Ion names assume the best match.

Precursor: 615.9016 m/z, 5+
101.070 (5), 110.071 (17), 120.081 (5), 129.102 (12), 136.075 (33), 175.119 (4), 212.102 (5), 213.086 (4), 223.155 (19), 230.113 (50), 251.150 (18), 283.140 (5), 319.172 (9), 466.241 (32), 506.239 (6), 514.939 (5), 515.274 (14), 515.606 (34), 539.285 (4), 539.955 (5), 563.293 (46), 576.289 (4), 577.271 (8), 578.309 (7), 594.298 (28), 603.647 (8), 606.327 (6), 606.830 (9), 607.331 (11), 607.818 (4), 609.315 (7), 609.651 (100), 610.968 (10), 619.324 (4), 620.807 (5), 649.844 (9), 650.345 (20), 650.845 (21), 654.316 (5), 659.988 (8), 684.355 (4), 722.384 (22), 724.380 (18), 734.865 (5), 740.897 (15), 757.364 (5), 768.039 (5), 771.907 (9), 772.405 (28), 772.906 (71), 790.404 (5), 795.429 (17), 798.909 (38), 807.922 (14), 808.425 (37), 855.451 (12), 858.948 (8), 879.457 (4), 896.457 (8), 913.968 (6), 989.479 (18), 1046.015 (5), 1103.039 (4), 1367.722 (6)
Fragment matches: 175.119 -> y1, 319.172 -> y3, 466.241 -> y4, 594.298 -> y5, 757.364 -> y6, 989.479 -> b18++, 659.988 -> b18+++, 1046.015 -> b19++, 1103.039 -> b20++, 576.289 -> y5-H2O, 577.271 -> y5-NH3, 101.070 -> immonium Q, 120.081 -> immonium F, 136.075 -> immonium Y
Putative IDs:
1. YKESQKDNGGIKESLNGELNNYQFSGR - 0.90
Chemical formula: C131H203N39O47
Error: +0.7 ppm
Share of listed intensity explained: 17%
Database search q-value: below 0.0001
Source protein: Glycoside hydrolase family 31 (Amuc_1008, B2UQU9)
Precursor neutral mass: 3074.472 Da
Stretches of unproven order: Y1-E18, S25-G26

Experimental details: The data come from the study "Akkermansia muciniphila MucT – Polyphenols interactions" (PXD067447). Organism: Akkermansia muciniphila ATCC BAA-835. The sample: strain: MucT (ATCC BAA-835); material: cells; medium: basal medium; treatment: vehicle control; time: 21 h. Digestion enzyme: trypsin. The mass spectrometer used was Orbitrap Exploris 480, with HCD as the fragmentation method.